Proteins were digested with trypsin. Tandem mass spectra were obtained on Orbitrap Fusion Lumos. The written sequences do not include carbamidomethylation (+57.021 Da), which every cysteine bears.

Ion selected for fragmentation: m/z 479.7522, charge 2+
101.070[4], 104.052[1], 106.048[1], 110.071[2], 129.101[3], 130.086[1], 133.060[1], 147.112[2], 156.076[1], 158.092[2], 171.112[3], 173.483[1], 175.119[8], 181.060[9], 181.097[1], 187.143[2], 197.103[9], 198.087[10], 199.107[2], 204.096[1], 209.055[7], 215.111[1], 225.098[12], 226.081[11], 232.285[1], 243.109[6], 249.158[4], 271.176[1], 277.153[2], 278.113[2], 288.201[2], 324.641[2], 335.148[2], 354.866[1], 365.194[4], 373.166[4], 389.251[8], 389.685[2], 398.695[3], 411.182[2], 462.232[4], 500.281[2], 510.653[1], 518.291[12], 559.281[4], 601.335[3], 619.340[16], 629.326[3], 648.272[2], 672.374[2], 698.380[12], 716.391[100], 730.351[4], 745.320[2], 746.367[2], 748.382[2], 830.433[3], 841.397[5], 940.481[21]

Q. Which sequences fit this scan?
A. QNPTETLR (very strong)

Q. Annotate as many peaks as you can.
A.
  101.070 a1+
  158.092 y1-NH3+
  171.112 int. PT-CO
  175.119 y1+
  181.097 int. PT-H2O
  199.107 int. PT
  215.111 a2+
  225.098 b2-H2O+
  226.081 b2-NH3+
  243.109 b2+
  271.176 y2-NH3+
  288.201 y2+
  389.251 y3+
  500.281 y4-H2O+
  518.291 y4+
  619.340 y5+
  698.380 y6-H2O+
  716.391 y6+
  830.433 y7+

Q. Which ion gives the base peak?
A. The annotation at m/z 716.391 is y6+, which stands for the last 6 residues (PTETLR), charge 1+.

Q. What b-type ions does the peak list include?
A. b2.